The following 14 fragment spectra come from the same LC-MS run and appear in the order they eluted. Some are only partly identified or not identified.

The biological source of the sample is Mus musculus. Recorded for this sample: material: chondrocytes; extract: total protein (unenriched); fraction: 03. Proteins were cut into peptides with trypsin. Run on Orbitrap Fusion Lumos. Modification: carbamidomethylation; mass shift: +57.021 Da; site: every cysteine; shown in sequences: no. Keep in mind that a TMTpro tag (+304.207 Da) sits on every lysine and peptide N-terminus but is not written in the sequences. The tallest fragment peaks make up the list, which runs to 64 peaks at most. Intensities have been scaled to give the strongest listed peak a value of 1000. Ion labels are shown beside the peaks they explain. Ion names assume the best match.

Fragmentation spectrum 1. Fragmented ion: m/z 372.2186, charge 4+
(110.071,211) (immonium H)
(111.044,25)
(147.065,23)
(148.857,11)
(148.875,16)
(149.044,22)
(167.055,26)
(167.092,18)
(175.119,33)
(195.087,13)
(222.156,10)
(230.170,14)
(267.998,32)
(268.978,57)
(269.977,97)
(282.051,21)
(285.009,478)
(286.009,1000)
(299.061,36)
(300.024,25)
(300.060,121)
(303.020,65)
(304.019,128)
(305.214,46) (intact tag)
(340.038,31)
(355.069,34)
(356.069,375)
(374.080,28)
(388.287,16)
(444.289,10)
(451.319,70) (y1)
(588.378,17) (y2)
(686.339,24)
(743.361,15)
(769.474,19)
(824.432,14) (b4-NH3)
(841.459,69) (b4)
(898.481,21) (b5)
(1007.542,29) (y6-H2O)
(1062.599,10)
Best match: RHQDGHK
ID confidence: 65%

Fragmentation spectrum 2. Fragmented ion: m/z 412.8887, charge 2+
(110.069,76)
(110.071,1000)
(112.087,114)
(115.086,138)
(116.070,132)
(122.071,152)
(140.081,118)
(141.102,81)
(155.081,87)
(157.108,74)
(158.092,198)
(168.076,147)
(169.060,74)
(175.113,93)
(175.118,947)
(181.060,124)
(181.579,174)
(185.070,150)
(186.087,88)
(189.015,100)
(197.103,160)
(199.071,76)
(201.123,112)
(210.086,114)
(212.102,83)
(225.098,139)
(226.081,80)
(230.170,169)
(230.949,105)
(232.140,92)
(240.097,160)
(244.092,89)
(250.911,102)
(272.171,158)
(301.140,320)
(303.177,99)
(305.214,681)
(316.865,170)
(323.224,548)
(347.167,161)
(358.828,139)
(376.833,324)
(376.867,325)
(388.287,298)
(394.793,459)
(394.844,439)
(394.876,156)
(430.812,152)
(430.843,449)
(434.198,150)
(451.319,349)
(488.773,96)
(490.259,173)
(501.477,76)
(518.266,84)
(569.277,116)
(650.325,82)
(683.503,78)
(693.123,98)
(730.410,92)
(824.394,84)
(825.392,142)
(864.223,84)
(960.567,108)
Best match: none found

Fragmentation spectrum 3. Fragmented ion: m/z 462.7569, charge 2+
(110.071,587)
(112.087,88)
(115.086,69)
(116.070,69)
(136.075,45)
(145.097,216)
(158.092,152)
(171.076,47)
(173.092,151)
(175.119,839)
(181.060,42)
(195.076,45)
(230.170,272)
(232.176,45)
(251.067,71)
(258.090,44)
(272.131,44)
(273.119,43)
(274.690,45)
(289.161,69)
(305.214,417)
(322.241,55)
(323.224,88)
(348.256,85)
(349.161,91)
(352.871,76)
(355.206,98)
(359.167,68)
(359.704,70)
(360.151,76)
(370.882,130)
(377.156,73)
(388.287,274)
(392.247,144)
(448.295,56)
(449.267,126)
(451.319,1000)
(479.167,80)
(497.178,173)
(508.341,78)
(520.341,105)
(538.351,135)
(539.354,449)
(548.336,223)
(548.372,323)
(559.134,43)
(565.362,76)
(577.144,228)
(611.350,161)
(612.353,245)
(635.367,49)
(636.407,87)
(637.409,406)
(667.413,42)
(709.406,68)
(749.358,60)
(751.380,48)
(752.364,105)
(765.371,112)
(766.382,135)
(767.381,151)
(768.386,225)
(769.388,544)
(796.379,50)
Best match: unidentified

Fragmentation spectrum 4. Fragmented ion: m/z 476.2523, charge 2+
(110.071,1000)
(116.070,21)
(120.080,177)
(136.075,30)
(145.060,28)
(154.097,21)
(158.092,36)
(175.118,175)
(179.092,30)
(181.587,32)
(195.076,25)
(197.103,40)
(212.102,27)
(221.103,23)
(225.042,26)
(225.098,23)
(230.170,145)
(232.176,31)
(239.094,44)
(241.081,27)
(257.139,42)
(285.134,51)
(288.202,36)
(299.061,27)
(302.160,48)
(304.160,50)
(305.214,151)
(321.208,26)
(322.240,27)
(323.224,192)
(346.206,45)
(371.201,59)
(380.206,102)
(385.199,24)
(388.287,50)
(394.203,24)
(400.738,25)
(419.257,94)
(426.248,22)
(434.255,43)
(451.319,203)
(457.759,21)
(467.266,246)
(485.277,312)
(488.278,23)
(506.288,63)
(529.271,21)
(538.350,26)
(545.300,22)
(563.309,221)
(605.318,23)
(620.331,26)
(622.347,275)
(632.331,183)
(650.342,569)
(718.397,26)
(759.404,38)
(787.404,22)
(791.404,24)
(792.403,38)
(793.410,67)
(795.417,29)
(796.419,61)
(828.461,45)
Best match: no confident match

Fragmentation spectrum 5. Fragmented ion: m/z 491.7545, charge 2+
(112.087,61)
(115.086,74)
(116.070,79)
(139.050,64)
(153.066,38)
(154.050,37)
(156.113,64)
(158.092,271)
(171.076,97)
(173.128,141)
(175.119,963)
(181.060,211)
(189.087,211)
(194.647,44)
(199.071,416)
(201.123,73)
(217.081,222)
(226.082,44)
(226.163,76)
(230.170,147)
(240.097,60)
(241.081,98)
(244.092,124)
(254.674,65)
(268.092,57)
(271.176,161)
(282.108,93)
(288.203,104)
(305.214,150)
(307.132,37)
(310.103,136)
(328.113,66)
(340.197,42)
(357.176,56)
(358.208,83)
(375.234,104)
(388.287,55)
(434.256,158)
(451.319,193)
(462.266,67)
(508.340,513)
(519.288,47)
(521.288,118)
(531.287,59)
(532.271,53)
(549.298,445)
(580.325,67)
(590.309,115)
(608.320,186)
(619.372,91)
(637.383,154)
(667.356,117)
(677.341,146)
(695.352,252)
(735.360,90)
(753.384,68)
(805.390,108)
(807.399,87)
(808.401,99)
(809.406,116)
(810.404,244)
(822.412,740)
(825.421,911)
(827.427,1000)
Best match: unassigned

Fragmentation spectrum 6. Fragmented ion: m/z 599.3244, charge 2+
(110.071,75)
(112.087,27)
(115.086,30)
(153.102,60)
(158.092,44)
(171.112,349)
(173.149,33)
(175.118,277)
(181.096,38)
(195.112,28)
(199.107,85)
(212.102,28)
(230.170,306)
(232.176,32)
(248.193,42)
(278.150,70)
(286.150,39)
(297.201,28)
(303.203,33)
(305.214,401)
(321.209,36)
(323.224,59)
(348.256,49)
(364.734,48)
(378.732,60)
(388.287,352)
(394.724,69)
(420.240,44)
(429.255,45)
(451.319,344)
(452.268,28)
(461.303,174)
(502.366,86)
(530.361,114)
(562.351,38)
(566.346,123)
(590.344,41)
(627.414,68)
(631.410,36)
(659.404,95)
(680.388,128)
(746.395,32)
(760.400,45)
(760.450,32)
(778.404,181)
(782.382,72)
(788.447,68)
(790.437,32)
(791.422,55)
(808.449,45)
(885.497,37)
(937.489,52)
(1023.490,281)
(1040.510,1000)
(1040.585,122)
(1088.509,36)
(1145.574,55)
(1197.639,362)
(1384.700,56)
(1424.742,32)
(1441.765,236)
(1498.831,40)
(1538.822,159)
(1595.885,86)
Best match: no peptide assigned

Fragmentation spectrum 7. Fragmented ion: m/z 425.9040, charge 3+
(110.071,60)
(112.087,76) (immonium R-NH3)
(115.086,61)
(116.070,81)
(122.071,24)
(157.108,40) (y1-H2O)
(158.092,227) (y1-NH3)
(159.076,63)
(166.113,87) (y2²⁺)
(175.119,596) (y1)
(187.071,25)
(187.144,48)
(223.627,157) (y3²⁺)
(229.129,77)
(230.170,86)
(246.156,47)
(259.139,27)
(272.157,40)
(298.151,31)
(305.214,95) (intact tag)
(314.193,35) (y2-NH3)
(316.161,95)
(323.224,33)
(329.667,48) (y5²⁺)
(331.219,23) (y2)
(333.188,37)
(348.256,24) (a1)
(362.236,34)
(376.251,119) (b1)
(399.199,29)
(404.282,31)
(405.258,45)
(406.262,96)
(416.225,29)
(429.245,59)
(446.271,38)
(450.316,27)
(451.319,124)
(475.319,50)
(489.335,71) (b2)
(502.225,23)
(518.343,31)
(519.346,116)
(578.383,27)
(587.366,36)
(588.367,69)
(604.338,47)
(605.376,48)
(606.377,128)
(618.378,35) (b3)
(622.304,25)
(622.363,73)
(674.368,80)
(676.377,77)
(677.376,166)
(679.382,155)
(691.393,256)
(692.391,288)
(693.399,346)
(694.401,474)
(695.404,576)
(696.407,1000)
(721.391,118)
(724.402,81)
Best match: ALEPDDRR
ID confidence: 70%

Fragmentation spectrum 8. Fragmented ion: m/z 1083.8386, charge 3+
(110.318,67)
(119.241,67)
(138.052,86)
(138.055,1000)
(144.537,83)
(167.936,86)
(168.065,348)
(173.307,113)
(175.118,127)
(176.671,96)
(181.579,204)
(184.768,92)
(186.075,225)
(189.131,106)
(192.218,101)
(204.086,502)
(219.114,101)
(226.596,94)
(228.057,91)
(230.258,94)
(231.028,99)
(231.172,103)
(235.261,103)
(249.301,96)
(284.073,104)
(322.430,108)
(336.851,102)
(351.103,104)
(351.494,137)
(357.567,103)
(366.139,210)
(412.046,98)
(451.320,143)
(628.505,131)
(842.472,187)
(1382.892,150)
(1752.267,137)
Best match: unidentified

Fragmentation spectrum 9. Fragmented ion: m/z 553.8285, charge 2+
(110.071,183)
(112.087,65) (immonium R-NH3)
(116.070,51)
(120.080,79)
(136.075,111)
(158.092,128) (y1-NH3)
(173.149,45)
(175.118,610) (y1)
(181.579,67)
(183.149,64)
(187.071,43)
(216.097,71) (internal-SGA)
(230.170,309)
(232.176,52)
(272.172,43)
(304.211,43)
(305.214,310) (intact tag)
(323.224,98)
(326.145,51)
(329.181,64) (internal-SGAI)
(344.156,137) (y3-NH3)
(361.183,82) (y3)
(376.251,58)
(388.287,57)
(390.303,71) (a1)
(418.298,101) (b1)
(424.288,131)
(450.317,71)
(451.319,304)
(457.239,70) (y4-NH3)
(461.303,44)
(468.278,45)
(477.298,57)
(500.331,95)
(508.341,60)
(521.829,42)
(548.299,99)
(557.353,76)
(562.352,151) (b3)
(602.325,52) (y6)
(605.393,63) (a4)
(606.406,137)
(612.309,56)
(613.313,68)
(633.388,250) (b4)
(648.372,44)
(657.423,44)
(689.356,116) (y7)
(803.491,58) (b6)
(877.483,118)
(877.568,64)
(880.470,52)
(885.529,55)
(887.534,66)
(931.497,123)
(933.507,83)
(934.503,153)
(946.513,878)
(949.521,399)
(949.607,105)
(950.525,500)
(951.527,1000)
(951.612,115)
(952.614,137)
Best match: LSGAIGER
ID confidence: 95%
Molecular formula: C41[13C]7H84N12[15N]2O15 | Monoisotopic mass: 1105.6416 Da | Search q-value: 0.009

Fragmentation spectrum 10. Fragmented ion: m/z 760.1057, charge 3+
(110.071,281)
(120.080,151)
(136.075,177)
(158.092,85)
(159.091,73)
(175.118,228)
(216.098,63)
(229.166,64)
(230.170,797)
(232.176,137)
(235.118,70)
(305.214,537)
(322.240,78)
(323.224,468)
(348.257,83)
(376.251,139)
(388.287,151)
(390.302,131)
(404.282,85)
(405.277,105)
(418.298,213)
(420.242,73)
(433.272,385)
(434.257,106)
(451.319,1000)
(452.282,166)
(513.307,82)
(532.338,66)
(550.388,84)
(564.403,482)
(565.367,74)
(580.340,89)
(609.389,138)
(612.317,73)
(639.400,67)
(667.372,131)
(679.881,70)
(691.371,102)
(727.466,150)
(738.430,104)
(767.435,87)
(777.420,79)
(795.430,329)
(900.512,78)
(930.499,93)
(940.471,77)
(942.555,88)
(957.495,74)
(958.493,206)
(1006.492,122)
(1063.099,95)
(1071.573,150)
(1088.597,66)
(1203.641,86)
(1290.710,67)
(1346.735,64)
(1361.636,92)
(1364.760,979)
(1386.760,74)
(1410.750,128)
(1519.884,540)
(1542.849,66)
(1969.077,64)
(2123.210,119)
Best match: unidentified

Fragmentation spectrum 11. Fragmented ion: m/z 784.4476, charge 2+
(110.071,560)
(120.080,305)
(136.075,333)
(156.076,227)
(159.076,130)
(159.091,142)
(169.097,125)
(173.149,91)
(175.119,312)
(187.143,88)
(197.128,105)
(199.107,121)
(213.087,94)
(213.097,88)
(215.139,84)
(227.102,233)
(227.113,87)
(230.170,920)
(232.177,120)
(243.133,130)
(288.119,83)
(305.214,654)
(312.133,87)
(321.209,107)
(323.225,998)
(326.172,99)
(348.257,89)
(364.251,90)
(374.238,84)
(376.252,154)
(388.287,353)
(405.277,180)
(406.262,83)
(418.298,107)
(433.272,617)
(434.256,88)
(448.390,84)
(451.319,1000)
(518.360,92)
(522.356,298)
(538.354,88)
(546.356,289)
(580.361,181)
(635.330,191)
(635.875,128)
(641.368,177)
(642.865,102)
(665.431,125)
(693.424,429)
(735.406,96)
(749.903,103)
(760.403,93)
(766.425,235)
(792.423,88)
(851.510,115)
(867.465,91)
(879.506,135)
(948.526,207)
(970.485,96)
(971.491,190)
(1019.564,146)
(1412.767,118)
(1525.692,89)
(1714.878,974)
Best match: not identified

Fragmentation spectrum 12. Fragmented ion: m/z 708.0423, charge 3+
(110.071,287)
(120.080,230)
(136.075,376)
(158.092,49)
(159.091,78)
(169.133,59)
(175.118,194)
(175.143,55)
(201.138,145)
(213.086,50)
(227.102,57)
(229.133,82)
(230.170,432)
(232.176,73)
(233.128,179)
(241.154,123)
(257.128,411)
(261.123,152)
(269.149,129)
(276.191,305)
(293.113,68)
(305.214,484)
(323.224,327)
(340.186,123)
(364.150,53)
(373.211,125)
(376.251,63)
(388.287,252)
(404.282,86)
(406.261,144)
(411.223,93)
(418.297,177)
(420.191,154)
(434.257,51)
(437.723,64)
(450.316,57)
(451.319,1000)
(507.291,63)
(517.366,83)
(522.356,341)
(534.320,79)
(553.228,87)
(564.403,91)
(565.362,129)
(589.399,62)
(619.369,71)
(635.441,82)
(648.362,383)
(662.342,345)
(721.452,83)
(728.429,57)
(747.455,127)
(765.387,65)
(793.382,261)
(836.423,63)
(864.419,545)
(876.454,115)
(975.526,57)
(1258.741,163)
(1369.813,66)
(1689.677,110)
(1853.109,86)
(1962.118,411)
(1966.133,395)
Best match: no confident match

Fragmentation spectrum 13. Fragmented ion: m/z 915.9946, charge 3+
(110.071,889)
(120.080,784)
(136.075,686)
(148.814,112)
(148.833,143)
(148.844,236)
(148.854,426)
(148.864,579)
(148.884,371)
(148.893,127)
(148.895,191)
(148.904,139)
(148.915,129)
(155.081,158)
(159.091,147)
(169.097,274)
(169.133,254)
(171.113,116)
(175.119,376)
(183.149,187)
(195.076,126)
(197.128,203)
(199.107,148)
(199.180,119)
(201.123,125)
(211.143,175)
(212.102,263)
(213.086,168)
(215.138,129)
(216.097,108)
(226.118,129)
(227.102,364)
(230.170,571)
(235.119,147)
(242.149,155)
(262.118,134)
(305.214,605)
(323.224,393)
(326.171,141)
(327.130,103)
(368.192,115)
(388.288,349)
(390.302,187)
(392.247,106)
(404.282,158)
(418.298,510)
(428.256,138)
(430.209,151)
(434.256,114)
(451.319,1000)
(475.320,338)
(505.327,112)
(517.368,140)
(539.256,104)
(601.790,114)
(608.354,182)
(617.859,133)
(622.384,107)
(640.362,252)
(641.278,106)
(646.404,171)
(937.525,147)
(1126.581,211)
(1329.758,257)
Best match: no reliable match

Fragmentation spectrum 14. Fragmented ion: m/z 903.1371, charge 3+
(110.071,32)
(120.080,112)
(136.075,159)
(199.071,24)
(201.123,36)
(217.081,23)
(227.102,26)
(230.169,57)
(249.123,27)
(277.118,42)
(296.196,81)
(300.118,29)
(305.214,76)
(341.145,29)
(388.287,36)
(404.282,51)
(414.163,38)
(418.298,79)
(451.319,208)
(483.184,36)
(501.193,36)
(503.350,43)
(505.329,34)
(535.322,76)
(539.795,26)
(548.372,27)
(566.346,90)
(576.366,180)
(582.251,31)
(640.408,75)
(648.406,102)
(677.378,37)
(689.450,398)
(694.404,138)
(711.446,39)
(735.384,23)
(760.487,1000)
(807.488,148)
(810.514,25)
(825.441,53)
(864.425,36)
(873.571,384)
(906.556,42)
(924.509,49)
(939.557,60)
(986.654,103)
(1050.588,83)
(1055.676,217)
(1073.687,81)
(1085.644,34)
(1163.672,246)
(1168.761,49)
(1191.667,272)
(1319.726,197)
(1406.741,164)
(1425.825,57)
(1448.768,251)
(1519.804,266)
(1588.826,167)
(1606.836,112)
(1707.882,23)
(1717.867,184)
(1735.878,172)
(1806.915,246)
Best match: no peptide assigned
Several fragments fit a peptide of similar m/z: LSALALLSLLPSDNSVIQDK (3+), giving y1 451.319, b2 505.329, y2 566.346, b3 576.366, b4 689.450, y3 694.404, b5 760.487, y4 807.488, b6 873.571, y5 906.556, b7 986.654, b8 1073.687, y10 1406.741